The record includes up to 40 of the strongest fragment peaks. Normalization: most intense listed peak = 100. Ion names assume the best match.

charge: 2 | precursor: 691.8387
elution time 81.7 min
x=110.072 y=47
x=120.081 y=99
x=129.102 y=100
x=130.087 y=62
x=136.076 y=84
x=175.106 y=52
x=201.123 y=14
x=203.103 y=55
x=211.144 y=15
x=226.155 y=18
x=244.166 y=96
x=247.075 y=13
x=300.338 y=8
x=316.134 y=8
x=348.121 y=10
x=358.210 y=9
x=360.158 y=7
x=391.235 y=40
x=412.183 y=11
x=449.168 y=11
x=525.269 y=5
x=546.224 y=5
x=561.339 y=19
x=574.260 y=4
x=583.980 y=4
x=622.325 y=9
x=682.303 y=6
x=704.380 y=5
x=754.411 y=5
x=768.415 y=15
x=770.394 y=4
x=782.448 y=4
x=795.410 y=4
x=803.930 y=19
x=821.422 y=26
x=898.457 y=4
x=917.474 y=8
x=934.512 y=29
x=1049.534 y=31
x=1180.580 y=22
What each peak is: y2 (244.17); y3 (391.24); y5 (561.34); y7 (821.42); y8 (934.51); y9 (1049.53); y9^2 (525.27); y10 (1180.58); b2 (203.10); b4 (449.17); y1-H2O (129.10); y1-NH3 (130.09); y2-H2O (226.16); y8-NH3 (917.47); b3-H2O (316.13); a2 (175.11); int. MD (247.08); int. TMD (348.12); int. IFP (358.21); int. MDL (360.16); imm(F) (120.08)
Peptide matches:
  TTMDLMEGIFPK (very high)
Modified residues: none | Molecular formula: C61H99N13O19S2 | Mass error: +0.5 ppm | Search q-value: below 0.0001

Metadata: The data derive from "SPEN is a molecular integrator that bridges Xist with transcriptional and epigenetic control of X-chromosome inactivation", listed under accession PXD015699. Taxonomy: Mus musculus. Conditions of this sample: material: nuclear extract; extract: GFP-trap immunoprecipitate. Enzyme: trypsin. Fragmentation by HCD; spectra measured on Q Exactive HF-X.